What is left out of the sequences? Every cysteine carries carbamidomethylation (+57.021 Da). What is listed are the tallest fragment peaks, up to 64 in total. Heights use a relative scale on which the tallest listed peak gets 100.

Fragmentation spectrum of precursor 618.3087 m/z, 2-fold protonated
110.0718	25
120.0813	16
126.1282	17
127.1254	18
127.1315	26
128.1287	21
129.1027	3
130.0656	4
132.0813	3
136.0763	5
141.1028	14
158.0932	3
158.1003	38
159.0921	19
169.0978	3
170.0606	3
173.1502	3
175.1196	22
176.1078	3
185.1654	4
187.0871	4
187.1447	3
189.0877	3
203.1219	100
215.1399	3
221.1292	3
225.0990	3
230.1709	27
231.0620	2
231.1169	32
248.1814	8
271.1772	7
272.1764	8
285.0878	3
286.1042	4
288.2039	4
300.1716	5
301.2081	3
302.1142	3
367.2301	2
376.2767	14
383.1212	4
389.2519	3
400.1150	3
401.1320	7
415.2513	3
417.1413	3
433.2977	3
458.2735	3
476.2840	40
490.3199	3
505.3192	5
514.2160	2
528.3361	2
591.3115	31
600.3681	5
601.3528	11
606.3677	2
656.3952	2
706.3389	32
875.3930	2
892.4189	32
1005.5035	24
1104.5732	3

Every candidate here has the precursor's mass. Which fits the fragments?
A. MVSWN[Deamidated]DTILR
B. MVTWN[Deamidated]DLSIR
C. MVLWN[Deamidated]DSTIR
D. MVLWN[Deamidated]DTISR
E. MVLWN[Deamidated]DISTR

Result: C, MVLWN[Deamidated]DSTIR. Matching b and y ions: 5 for A, 5 for B, 10 for C, 8 for D and 8 for E.

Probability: 99%
What each peak is:
* 175.12 = y1+
* 288.20 = y2+
* 389.25 = y3+
* 476.28 = y4+
* 591.31 = y5+
* 706.34 = y6+
* 892.42 = y7+
* 1005.50 = y8+
* 1104.57 = y9+
* 231.12 = b2+
* 158.09 = y1-NH3+
* 271.18 = y2-NH3+
* 458.27 = y4-H2O+
* 875.39 = y7-NH3+
* 203.12 = a2+
* 187.14 = internal-TI-CO
* 189.09 = internal-ST
* 215.14 = internal-TI
* 231.06 = internal-N[Deamidated]D
* 272.18 = internal-LW-CO
* 300.17 = internal-LW
* 302.11 = internal-WN[Deamidated]
* 417.14 = internal-WN[Deamidated]D
* 159.09 = imm(W)